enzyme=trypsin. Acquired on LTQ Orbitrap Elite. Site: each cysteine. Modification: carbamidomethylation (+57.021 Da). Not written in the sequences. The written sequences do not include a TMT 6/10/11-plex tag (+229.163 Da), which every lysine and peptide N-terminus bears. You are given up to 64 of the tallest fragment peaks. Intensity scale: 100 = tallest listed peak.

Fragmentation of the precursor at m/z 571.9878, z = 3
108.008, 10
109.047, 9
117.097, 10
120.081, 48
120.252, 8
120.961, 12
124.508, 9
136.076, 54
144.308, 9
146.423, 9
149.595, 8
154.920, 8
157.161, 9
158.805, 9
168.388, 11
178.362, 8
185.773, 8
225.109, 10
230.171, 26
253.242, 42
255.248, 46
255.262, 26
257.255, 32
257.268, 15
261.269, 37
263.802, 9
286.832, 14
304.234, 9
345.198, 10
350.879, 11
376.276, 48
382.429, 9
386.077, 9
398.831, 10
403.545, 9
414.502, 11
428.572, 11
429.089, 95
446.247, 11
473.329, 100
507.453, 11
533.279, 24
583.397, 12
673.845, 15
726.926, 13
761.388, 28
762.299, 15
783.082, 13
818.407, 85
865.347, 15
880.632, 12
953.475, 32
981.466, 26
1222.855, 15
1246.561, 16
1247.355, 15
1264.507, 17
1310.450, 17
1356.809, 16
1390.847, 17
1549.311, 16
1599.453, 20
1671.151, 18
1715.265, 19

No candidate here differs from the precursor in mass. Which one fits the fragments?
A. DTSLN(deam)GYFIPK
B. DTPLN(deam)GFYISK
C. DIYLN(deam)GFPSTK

A = DTSLN(deam)GYFIPK.

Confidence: secure
Fragment ions: y1 376.276; y2 473.329; b1 345.198; b2 446.247; b3 533.279; b5 761.388; b6 818.407; b7 981.466; a7 953.475; imm. F 120.081; imm. Y 136.076; whole tag 230.171